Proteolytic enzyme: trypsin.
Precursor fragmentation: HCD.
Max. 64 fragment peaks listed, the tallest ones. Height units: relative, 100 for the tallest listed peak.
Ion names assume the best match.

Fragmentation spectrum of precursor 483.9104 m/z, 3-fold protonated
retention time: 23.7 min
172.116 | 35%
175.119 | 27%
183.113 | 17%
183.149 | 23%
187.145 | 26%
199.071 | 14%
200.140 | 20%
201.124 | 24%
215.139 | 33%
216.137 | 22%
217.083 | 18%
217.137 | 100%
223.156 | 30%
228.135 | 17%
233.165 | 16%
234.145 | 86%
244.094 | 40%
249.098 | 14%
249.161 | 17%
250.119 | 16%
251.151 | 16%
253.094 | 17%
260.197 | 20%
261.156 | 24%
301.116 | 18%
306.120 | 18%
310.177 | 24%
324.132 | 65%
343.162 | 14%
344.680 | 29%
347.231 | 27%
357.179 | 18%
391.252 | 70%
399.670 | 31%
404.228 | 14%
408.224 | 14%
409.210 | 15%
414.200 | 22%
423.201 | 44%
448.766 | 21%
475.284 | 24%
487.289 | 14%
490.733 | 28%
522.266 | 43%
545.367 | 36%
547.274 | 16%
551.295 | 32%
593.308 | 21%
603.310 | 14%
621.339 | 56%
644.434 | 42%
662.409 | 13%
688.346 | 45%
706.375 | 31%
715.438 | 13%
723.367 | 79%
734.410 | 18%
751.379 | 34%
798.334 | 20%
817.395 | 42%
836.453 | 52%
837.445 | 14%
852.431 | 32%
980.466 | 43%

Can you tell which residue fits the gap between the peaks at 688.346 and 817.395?
Gap of 129.049 observed, consistent with residue mass 129.043 for glutamate (E).

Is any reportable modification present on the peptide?
No, none.

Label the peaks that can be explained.
y1 +R = 175.119, y3 +QT = 404.228, y4 +F = 551.295, y5 +H = 688.346, y5^2 = 344.680, y6 +E = 817.395, y7 +Y = 980.466, y7^2 = 490.733, y8^2 +L = 547.274, b2 +IN = 228.135, b3 +E = 357.179, a2 = 200.140

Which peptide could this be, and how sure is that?
INELYEHFQTR
Match probability: 0.99
Competing matches: none

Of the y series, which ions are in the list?
y1, y3, y4, y5, y6, y7 and y8.